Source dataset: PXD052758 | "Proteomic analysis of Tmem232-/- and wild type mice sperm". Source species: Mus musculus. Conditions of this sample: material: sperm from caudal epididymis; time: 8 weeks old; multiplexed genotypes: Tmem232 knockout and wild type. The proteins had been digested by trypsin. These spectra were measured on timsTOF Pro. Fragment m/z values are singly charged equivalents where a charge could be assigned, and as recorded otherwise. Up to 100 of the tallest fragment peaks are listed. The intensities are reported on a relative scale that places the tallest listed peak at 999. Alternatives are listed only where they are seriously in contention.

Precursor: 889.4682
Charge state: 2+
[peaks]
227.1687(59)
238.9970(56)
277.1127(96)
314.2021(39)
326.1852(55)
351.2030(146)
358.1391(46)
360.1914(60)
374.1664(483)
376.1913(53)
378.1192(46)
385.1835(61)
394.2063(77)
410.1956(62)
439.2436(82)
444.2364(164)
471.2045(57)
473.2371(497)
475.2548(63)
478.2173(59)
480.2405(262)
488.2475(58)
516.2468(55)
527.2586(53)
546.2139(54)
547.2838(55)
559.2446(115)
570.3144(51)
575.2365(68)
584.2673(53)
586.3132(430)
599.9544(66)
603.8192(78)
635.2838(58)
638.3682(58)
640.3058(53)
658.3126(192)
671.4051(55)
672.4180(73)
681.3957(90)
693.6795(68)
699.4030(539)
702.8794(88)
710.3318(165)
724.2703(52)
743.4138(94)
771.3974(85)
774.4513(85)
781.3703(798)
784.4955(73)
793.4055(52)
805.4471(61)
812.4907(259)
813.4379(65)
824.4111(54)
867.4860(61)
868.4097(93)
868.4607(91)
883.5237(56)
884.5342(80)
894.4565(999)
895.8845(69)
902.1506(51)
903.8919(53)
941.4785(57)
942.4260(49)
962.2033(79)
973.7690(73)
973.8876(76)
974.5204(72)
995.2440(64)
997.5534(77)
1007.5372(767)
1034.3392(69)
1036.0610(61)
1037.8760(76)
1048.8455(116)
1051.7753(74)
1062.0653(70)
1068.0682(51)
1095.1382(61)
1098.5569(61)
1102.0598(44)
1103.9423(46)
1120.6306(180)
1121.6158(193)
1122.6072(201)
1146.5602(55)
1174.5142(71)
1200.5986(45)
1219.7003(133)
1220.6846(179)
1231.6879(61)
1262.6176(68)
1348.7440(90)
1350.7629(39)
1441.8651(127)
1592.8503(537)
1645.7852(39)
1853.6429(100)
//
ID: GQPFEVLLIATEEGFK
Match probability: 99%
PTMs: none | Formula: C83H128N18O25 | Monoisotopic mass: 1776.9298 Da | Error: -4.5 ppm | Backbone bonds with an ion: 10 of 15
Matched peaks:
y3	351.2030
y4	480.2405
y6	710.3318
y7	781.3703
y8	894.4565
y9	1007.5372
y10	1120.6306
y11	1219.7003
y12	1348.7440
y14	1592.8503
b5	559.2446
b6	658.3126
b7	771.3974
b9	997.5534
b6-H2O	640.3058
internal PFE	374.1664
internal PFEV	473.2371
internal PFEVLL	699.4030